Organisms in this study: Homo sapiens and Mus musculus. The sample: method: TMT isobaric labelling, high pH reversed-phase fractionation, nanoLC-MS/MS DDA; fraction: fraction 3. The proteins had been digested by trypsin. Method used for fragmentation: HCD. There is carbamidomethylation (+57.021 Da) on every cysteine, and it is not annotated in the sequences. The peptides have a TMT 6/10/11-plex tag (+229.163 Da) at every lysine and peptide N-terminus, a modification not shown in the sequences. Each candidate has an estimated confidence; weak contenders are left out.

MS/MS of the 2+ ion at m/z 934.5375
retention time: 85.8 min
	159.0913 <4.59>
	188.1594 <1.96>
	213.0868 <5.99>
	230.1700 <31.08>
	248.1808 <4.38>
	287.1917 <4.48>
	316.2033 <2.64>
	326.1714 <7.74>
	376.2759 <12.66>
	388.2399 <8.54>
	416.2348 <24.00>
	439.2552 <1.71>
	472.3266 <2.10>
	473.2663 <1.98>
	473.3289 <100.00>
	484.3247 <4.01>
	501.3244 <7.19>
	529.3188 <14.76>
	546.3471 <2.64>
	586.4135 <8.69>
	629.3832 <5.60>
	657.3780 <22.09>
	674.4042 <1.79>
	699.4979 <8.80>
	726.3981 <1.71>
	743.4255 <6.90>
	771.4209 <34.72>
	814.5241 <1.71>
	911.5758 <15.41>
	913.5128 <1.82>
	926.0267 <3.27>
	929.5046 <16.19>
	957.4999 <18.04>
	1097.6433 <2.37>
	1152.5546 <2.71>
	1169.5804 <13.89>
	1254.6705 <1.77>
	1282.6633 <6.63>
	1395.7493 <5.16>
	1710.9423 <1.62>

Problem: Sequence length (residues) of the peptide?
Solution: Its length is 12 residues.

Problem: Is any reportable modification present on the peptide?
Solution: None to report.

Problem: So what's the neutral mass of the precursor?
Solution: It is 1867.060 Da, since (m/z − 1.00728) × 2 gives that value.

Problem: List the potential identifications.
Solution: GELQNWPDLLPK
ID confidence: 99%

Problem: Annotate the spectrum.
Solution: imm W (159.0913); int. PD (213.0868); tag ion (230.1700); b1 (287.1917); int. PDL (326.1714); y1 (376.2759); a2 (388.2399); b2 (416.2348); int. PDLL (439.2552); y2 (473.3289); a3 (501.3244); b3 (529.3188); y3 (586.4135); a4 (629.3832); b4 (657.3780); y4 (699.4979); a5 (743.4255); b5 (771.4209); y5 (814.5241); y6 (911.5758); p-NH3++ (926.0267); a6 (929.5046); b6 (957.4999); b8-NH3 (1152.5546); b8 (1169.5804); a9 (1254.6705); b9 (1282.6633); b10 (1395.7493)

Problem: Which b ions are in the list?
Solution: b1, b2, b3, b4, b5, b6, b8, b9 and b10.